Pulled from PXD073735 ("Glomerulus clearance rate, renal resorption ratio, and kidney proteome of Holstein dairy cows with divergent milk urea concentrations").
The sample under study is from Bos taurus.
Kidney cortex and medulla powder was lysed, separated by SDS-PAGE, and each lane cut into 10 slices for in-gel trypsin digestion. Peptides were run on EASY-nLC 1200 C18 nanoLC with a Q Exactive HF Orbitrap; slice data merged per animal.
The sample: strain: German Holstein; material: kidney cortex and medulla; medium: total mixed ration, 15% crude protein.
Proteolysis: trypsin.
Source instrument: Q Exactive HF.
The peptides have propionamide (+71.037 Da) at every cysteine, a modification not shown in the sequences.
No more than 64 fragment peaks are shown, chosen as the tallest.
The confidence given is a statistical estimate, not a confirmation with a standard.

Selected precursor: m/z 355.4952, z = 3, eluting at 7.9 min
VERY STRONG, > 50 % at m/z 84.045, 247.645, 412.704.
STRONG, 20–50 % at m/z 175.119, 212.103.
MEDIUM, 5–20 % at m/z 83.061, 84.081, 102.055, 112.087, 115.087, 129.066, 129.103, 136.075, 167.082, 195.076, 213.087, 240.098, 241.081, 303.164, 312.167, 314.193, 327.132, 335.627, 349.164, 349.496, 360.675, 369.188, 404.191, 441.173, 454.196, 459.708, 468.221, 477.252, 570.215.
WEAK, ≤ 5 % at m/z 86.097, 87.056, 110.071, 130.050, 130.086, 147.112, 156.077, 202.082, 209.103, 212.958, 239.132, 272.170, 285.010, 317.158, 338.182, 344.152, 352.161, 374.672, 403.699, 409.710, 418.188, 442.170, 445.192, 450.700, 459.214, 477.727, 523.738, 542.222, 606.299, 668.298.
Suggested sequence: (-17.03)-QESNEYRR
Posterior probability: 0.90
Runners-up: none found
Theoretical neutral mass: 1063.4683 Da
Error: -4.2 ppm
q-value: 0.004
Precursor neutral mass: 1063.464 Da
Residues whose order the peaks leave open: Q1-E2, Y6-R7
Ion assignments: 175.119 [y1] | 247.645 [y3^2] | 312.167 [y4^2] | 369.188 [y5^2] | 412.704 [y6^2] | 241.081 [b2] | 314.193 [y2-NH3] | 477.252 [y3-NH3] | 239.132 [y3-NH3^2] | 606.299 [y4-NH3] | 303.164 [y4-H2O^2] | 360.675 [y5-NH3^2] | 403.699 [y6-H2O^2] | 404.191 [y6-NH3^2] | 468.221 [y7-H2O^2] | 84.045 [a1] | 213.087 [a2] | 349.496 [parent-H2O^3] | 202.082 [internal SN] | 87.056 [imm. N] | 102.055 [imm. E] | 112.087 [imm. R-NH3] | 136.075 [imm. Y]